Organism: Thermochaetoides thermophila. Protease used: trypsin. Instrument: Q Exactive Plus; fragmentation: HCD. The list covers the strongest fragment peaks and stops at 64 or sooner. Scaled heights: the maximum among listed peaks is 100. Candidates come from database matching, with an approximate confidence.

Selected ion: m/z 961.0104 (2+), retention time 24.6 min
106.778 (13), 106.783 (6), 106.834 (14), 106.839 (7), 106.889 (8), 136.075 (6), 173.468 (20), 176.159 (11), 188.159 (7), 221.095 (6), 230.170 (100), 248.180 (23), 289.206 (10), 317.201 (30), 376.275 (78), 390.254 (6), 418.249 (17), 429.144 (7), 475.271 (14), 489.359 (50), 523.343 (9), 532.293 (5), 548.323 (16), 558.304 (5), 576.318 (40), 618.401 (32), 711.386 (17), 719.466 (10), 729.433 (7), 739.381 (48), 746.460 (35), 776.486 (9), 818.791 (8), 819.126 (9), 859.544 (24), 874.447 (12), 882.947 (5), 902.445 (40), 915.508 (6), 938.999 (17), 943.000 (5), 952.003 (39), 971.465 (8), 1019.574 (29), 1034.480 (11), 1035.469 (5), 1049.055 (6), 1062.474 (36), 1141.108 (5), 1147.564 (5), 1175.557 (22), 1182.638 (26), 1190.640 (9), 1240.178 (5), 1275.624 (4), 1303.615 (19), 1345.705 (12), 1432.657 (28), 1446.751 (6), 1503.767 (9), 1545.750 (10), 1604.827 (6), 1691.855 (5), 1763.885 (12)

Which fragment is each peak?
376.28 is y1 +K[TMT6plex], 489.36 is y2 +L, 618.40 is y3 +E, 746.46 is y4 +Q, 859.54 is y5 +L, 1019.57 is y6 +C[Carbamidomethyl], 1182.64 is y7 +Y, 1345.71 is y8 +Y, 1446.75 is y9 +T, 1503.77 is y10 +G, 1604.83 is y11 +T, 317.20 is b1 +[TMT6plex]-S, 418.25 is b2 +T, 475.27 is b3 +G, 576.32 is b4 +T, 739.38 is b5 +Y, 902.45 is b6 +Y, 1062.47 is b7 +C[Carbamidomethyl], 1175.56 is b8 +L, 1303.62 is b9 +Q, 1432.66 is b10 +E, 1545.75 is b11 +L, 729.43 is y4-NH3, 558.30 is b4-H2O, 289.21 is a1, 390.25 is a2, 548.32 is a4, 711.39 is a5, 874.45 is a6, 1034.48 is a7, 1147.56 is a8, 1275.62 is a9, 952.00 is precursor-H2O 2+, 136.08 is imm Y, 230.17 is intact tag

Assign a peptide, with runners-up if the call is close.
1. [TMT6plex]-STGTYYC[Carbamidomethyl]LQELK[TMT6plex], probability 99%

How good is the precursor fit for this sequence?
Calculated m/z: 961.0107; error: -0.3 ppm.